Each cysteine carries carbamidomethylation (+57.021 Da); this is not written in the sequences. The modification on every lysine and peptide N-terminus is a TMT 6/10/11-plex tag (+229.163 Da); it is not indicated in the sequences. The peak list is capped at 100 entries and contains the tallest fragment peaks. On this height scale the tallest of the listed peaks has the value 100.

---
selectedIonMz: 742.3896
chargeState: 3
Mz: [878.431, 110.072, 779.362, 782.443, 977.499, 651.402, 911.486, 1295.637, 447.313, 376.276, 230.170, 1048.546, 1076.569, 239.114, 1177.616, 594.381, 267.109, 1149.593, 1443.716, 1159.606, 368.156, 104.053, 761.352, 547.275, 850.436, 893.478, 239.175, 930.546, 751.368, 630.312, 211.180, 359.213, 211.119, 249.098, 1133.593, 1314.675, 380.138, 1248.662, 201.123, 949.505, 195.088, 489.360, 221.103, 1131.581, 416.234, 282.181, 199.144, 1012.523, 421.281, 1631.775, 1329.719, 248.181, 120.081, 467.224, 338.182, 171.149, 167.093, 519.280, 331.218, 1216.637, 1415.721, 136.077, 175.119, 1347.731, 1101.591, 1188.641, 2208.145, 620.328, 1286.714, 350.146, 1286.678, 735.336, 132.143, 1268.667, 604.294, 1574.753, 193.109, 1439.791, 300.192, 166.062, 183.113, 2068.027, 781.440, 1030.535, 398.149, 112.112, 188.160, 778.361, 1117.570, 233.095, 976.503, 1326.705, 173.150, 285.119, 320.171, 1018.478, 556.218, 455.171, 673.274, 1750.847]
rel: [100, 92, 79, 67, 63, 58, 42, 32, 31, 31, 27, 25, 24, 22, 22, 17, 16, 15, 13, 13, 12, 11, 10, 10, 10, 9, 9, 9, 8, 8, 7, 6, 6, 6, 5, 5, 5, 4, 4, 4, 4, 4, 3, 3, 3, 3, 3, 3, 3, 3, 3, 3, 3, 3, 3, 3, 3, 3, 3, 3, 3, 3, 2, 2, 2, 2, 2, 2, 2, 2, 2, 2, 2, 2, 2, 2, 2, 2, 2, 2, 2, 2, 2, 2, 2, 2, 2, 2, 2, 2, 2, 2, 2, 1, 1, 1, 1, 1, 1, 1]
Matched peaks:
- imm. M, 104.053
- imm. H, 110.072
- imm. F, 120.081
- int. VV-CO, 171.149
- int. VT-H2O, 183.113
- int. VV, 199.144
- int. VT, 201.123
- int. TH-CO, 211.119
- int. TH-H2O, 221.103
- intact tag, 230.170
- int. MT, 233.095
- int. TH, 239.114
- int. HE-H2O, 249.098
- int. HE, 267.109
- int. VVT-H2O, 282.181
- int. VVT, 300.192
- int. VTH-H2O, 320.171
- a1, 331.218
- int. VTH, 338.182
- int. THE-H2O, 350.146
- b1, 359.213
- int. THE, 368.156
- y1, 376.276
- int. HEM-H2O, 380.138
- int. HEM, 398.149
- b2, 416.234
- y2, 447.313
- int. HEMG, 455.171
- int. VTHE, 467.224
- a3, 519.280
- b3, 547.275
- y3, 594.381
- b4-H2O, 630.312
- y4, 651.402
- a5, 751.368
- b5-H2O, 761.352
- b5, 779.362
- y5, 782.443
- a6, 850.436
- b6, 878.431
- y6-H2O, 893.478
- y6, 911.486
- a7, 949.505
- b7, 977.499
- y7-H2O, 1030.535
- y7, 1048.546
- b8, 1076.569
- y8-H2O, 1131.581
- y8, 1149.593
- b9-H2O, 1159.606
- b9, 1177.616
- y9, 1248.662
- a10, 1286.678
- b10, 1314.675
- y10-H2O, 1329.719
- y10, 1347.731
- a11, 1415.721
- b11, 1443.716
- b12, 1574.753
- b13, 1631.775
Leading candidate: EGMTMVVVTHEMGFAK
Confidence: secure
Elemental formula: C92[13C]8H163N21[15N]2O27S3; Calculated mass: 2224.1460 Da; Precursor mass error: +0.4 ppm; Bond coverage: 14 of 15; Observed mass: 2224.147 Da; Stretches of unproven order: T4-M5

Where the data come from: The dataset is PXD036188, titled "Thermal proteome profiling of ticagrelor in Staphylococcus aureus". Species sampled: Staphylococcus aureus. The sample: tmt mix: ticagrelor doses and temperatures (2D thermal proteome profiling). The protease here was trypsin. Acquisition was done on Q Exactive.